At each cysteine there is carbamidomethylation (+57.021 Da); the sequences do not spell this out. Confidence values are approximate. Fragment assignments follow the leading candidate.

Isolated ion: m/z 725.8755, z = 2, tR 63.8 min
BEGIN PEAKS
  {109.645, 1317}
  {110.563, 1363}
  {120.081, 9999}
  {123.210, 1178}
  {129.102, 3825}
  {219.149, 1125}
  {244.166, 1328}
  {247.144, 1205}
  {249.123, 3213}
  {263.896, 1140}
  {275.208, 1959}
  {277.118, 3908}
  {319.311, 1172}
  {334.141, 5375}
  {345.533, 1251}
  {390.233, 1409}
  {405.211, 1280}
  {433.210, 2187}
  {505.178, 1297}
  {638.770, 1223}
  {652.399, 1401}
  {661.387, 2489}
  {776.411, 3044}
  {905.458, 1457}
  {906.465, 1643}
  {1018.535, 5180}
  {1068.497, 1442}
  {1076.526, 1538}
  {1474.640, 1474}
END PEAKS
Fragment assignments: 275.208: y(2) +KK, 390.233: y(3) +D, 661.387: y(6) +GTL, 776.411: y(7) +D, 905.458: y(8) +E, 1018.535: y(9) +L, 334.141: b(3) +ADF, 433.210: b(4) +V, 129.102: y(1)-H2O, 405.211: a(4), 219.149: internal FV-CO, 247.144: internal FV, 120.081: immonium F, 906.465: y(8) iso1
Ranked matches:
- ADFVLEDGTLDKK - 0.99
Calculated mass: 1449.7351 Da
Explained intensity: 63%
Bond coverage: 7 of 12
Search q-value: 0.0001
Protein: Protein disulfide-isomerase (LOC115582785, A0A671XCS0)
Protein positions: 250-262
Protein's organism: Sparus aurata
Observed mass: 1449.736 Da
Stretches of unproven order: A1-F3, G8-L10

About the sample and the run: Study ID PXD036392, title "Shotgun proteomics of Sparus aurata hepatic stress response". Derived from Sparus aurata. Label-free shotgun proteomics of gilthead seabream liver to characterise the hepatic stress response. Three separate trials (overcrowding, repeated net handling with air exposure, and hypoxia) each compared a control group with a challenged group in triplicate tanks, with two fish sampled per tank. Conditions of this sample: material: liver; trial: overcrowding; time: 54 days. Digestion was done with trypsin. Spectrometer: Q Exactive.